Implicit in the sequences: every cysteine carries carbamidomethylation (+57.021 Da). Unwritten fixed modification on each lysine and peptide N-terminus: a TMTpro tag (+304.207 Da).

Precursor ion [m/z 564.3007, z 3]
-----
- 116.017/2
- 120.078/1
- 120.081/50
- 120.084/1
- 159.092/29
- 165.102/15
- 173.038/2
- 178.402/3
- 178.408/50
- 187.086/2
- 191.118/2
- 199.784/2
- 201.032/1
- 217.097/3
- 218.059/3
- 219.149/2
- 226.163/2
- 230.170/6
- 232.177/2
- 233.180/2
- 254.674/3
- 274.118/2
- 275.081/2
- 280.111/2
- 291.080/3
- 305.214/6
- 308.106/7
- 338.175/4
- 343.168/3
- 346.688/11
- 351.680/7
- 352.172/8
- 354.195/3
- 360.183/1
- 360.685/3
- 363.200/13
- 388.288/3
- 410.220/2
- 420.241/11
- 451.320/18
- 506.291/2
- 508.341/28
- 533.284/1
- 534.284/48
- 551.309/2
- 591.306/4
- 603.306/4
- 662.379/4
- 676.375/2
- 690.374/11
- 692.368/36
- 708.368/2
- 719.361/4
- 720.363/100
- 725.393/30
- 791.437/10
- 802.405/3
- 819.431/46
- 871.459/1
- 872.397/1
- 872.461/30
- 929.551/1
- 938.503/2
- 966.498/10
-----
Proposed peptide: DNWVFCGGK
Est. probability: 0.99
Chemical formula: C64[13C]14H117N15[15N]4O20S | Calculated mass: 1689.8794 Da | Precursor error: +0.5 ppm | Explained intensity: 73% | Cleavages seen: 7 of 8
Labelled peaks: y1 at 451.32 | y1^2 at 226.16 | y2 at 508.34 | y2^2 at 254.67 | y4 at 725.39 | y4^2 at 363.20 | y5 at 872.46 | b1 at 420.24 | b2 at 534.28 | b3 at 720.36 | b4 at 819.43 | b5 at 966.50 | y4-NH3 at 708.37 | b4-NH3 at 802.41 | a2 at 506.29 | a3 at 692.37 | a4 at 791.44 | a5 at 938.50 | int CG at 218.06 | int CGG at 275.08 | int FC-CO at 280.11 | int FC at 308.11 | immonium F at 120.08 | immonium W at 159.09 | whole tag at 305.21

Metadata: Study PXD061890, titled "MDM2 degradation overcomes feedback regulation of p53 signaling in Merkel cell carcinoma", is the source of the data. Sample origin: Homo sapiens. enzyme=trypsin. Acquired on Orbitrap Fusion Lumos with HCD.